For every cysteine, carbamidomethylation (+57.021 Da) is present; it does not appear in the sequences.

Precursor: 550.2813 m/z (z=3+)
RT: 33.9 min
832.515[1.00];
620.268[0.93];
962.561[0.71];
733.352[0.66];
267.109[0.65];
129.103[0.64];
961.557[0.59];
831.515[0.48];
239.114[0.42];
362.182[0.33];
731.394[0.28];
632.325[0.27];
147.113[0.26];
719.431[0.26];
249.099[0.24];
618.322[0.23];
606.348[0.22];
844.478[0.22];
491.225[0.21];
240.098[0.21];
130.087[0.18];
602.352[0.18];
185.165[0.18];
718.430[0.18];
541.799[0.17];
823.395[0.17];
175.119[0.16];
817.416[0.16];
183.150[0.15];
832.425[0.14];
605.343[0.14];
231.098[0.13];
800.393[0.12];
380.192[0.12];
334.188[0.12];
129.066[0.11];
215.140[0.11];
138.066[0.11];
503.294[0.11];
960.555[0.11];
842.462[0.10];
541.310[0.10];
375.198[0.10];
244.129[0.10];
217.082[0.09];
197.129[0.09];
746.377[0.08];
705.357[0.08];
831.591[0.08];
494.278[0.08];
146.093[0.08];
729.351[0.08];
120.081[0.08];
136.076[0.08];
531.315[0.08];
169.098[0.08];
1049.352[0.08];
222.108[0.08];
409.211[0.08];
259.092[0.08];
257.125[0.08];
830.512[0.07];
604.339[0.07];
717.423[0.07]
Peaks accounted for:
mz,ion
147.11,y1
375.20,y3
503.29,y4
618.32,y5
746.38,y6
817.42,y7
409.21,y7^2
362.18,b3
491.23,b4
620.27,b5
733.35,b6
832.43,b7
129.10,y1-H2O
130.09,y1-NH3
244.13,y2-NH3
729.35,y6-NH3
800.39,y7-NH3
197.13,a2
334.19,a3
705.36,a6
Rank 1: (pyro)-QLHEELVAQDKNNK
Estimated probability: 99%
PTMs: cyclisation to pyroglutamate on the N-terminus
Theoretical neutral mass: 1647.8216 Da
Backbone bonds with an ion: 10 of 13
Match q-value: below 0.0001
Neutral mass: 1647.822 Da
Probably co-isolated: HELITQLSR (2+), giving y1 175.12, b2 267.11, b3 380.19, y5 604.34, y6 717.42, y7 830.51

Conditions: Species: Dicentrarchus labrax. Experimental condition: material: liver; time: 85 days of feeding. The protein sample was treated with trypsin for digestion. The peptides were measured on Q Exactive.